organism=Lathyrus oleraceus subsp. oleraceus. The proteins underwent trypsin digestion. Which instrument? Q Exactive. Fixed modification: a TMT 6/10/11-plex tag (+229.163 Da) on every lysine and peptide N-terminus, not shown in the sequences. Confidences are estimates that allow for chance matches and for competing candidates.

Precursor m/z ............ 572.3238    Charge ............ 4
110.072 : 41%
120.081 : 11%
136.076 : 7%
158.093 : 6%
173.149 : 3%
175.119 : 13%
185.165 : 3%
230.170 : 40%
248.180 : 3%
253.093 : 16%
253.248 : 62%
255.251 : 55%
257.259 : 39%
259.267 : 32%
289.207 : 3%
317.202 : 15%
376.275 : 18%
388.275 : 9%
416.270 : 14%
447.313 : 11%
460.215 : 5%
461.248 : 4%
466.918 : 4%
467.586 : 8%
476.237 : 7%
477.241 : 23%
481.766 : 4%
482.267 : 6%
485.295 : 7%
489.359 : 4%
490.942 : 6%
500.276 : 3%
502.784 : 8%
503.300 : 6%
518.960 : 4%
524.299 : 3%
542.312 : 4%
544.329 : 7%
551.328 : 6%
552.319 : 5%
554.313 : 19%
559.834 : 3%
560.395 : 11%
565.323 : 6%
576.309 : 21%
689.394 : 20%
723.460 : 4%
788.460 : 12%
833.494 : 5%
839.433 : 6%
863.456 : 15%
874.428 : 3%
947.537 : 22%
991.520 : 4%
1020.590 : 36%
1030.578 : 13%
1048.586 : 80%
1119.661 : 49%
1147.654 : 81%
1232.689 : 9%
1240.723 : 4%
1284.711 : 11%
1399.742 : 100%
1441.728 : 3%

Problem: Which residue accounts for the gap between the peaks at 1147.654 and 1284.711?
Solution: That is a gap of 137.057, so it matches histidine (H) (residue mass 137.059).

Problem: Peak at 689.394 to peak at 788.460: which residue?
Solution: Gap of 99.066 observed, consistent with residue mass 99.068 for valine (V).

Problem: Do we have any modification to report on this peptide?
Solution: No, none.

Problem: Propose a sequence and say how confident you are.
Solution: MDKNTVHDVVLVGGSTR (almost certain)

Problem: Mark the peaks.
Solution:
Imm-H	110.072
y1-NH3	158.093
y1	175.119
cleaved tag	230.170
internal-HD	253.093
y5-NH3	460.215
b2	476.237
y5	477.241
y16++++	482.267
b9+++	500.276
b6-H2O++	565.323
y6	576.309
y7	689.394
y8	788.460
b3	833.494
b4	947.537
a5	1020.590
b5-H2O	1030.578
b5	1048.586
a6	1119.661
b6	1147.654
b7	1284.711
b8	1399.742